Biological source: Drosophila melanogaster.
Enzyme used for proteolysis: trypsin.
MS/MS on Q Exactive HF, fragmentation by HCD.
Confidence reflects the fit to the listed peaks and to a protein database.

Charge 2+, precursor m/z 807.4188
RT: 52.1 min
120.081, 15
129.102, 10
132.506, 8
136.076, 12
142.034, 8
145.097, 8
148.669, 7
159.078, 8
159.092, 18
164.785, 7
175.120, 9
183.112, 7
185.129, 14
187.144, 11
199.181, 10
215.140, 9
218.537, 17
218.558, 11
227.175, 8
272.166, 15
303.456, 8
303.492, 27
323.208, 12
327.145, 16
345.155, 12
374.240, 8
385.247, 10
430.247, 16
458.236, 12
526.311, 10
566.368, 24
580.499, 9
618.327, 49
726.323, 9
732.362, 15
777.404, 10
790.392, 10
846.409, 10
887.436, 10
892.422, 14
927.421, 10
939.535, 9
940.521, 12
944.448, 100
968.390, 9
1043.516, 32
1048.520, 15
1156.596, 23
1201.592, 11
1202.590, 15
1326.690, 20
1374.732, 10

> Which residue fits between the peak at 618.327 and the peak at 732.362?
The spacing comes out at 114.035. That corresponds to asparagine (N), residue mass 114.043.

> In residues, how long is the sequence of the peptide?
Number of residues: 14.

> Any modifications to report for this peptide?
No reportable modification.

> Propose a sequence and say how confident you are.
WTGLIVPDNPPYNK - confident, 99%

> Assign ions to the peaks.
944.448 is y8, 618.327 is y5, 1043.516 is y9, 1156.596 is y10, 1326.690 is y12, 159.092 is imm W, 430.247 is a4, 327.145 is b3-18, 732.362 is y6, 345.155 is b3, 458.236 is b4, 136.076 is imm Y, 129.102 is y1-18, 927.421 is y8-17, 199.181 is internal LI-28, 227.175 is internal LI

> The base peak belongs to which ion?
At m/z 944.448 the ion is y8, which denotes the last 8 residues (PDNPPYNK), charge 1+.